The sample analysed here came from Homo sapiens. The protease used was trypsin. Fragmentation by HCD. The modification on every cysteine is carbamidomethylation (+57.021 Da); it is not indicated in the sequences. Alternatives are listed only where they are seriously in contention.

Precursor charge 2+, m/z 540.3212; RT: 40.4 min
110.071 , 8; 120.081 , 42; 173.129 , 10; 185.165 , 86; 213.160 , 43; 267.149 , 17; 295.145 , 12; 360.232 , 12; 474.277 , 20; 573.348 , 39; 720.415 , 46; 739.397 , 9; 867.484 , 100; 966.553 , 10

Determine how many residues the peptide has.
Length: 9 residues.

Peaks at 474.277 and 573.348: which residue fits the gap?
The separation is 99.071, consistent with valine (V) at residue mass 99.068.

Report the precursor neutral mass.
It comes to 1078.628 Da, via (m/z − 1.00728) × 2.

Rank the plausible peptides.
LVFFVNGRK 99%

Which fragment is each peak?
m/z 120.081: imm. F
m/z 185.165: a2
m/z 213.160: b2
m/z 267.149: internal-FF-28
m/z 295.145: internal-FF
m/z 360.232: b3
m/z 474.277: y4
m/z 573.348: y5
m/z 720.415: b6
m/z 867.484: y7
m/z 966.553: y8

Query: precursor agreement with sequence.
Theoretical m/z = 540.3217, thus error = -0.8 ppm.